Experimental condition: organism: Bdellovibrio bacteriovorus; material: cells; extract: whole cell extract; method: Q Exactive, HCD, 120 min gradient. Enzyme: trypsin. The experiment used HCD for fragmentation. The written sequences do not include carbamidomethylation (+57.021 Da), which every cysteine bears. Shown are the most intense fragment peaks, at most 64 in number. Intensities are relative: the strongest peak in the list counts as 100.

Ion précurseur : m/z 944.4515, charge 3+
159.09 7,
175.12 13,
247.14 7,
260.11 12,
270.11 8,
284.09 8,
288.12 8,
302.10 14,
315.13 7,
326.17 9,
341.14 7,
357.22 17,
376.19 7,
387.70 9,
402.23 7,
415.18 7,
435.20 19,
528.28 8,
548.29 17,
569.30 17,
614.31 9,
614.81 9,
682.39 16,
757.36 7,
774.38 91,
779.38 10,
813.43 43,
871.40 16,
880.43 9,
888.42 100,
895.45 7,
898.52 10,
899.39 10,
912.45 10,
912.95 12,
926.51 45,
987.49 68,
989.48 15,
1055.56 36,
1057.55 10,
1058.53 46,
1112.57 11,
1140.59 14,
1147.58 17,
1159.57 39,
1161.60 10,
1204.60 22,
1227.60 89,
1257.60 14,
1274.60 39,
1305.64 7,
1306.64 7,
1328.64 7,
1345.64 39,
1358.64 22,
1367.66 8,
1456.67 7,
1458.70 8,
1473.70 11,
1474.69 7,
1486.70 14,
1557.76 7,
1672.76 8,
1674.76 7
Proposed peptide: SLRPDLMIEGDMQADTAVNPEIMER
Conf.: very high
Theoretical neutral mass: 2830.3300 Da
Mass error: +1.0 ppm
Source protein: Malate dehydrogenase (mdh, Q6MM15)
Residues: 548-572
Stretches of unproven order: S1-R3, P4-D5, P20-E21, M23-E24
What each peak is: y1 = 175.12, y3 = 435.20, y4 = 548.29, y6 = 774.38, y6(2+) = 387.70, y7 = 888.42, y8 = 987.49, y9 = 1058.53, y10 = 1159.57, y11 = 1274.60, y12 = 1345.64, y13 = 1473.70, b3 = 357.22, b5 = 569.30, b6 = 682.39, b7 = 813.43, b8 = 926.51, b9 = 1055.56, b9(2+) = 528.28, b10 = 1112.57, b11 = 1227.60, b11(2+) = 614.31, b12 = 1358.64, b13 = 1486.70, b14 = 1557.76, b14(2+) = 779.38, b15 = 1672.76, y6-NH3 = 757.36, y7-NH3 = 871.40, y13-NH3 = 1456.67, a8 = 898.52, int MQ = 260.11, int ADT-H2O = 270.11, int EGD-H2O = 284.09, int ADT = 288.12, int EGD = 302.10, int QAD = 315.13, int PDL = 326.17, int NPE = 341.14, int IEGD = 415.18, b11(2+)+i = 614.81